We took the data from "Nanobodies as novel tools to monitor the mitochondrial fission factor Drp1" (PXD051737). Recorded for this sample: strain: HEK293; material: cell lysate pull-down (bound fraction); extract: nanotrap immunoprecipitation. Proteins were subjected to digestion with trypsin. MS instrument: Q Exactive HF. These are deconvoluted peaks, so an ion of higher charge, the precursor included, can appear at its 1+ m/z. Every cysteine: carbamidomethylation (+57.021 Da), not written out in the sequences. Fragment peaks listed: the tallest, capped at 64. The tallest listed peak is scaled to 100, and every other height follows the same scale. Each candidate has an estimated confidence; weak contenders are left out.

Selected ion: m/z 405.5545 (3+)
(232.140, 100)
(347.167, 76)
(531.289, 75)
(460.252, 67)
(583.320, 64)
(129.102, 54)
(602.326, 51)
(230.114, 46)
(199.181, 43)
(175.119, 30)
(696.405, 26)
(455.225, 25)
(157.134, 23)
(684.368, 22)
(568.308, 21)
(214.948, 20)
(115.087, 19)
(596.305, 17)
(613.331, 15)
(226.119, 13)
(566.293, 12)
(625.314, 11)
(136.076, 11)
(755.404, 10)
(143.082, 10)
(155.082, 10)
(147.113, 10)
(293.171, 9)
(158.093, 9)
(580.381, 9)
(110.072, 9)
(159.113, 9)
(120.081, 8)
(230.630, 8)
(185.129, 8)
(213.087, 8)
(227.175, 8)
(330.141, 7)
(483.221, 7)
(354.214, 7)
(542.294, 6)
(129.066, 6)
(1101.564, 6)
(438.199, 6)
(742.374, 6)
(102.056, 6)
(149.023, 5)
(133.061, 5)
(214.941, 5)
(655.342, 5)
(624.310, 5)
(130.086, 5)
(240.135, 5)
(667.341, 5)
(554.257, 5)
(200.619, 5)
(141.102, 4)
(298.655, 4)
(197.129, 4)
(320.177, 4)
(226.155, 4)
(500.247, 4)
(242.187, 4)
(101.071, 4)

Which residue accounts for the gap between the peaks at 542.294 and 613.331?
The interval measures 71.037 and matches alanine (A), residue mass 71.037.

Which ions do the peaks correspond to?
int(GA-CO) 101.071 | immonium E 102.056 | int(AA-CO) 115.087 | int(GA) 129.066 | int(AA) 143.082 | int(AL-CO) 157.134 | y1-NH3 158.093 | y1 175.119 | int(AL) 185.129 | y4++ 230.630 | y2 232.140 | b2 242.187 | b6-NH3++ 298.655 | y3-NH3 330.141 | y3 347.167 | y4 460.252 | y5 531.289 | b5 542.294 | b6-NH3 596.305 | y6 602.326 | b6 613.331 | b7-NH3 667.341 | b7 684.368 | b8 755.404 | y11 1101.564

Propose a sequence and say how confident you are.
* IKENGAAALDGR (0.99)

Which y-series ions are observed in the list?
y1, y2, y3, y4, y5, y6 and y11.

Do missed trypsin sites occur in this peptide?
Yes: after K2 (1 in all).

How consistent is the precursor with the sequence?
The m/z should be 405.5544 in theory, so the error is +0.1 ppm.